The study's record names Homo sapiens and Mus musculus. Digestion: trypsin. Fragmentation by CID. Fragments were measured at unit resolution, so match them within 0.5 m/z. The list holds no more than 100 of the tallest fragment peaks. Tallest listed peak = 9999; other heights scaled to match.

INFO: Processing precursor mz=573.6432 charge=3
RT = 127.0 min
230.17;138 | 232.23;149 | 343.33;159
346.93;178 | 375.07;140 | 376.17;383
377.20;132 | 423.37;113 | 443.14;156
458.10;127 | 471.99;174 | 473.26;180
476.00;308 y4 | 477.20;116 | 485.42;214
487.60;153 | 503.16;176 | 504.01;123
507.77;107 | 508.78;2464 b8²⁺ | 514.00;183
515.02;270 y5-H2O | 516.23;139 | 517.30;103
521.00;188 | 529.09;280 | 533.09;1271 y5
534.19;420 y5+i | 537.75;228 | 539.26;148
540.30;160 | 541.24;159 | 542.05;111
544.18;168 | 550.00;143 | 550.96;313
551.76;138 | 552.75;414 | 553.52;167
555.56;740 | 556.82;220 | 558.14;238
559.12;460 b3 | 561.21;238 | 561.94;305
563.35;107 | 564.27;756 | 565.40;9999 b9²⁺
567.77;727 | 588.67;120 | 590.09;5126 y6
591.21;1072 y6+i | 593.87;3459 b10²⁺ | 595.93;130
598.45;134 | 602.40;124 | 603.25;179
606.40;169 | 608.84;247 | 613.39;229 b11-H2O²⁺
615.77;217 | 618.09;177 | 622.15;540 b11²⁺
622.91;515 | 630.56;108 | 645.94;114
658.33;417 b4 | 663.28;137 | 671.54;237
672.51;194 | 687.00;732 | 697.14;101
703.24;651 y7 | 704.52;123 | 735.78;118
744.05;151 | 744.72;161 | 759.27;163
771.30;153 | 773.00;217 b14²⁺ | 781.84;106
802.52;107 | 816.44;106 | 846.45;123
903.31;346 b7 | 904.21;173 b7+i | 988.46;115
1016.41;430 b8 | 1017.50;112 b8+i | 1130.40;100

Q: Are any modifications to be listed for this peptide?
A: Yes. Mods: a TMT 6/10/11-plex tag on the N-terminus.

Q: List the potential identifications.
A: (+229.16)-ITDVTSGLLGGEDGR
P(correct): 99%
Also possible: n/a

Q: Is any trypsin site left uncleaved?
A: Count: 0.

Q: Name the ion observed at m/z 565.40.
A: m/z 565.40 is labelled b9²⁺, which refers to the first 9 residues (ITDVTSGLL), charge 2+.

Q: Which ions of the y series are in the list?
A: y4, y5, y6 and y7.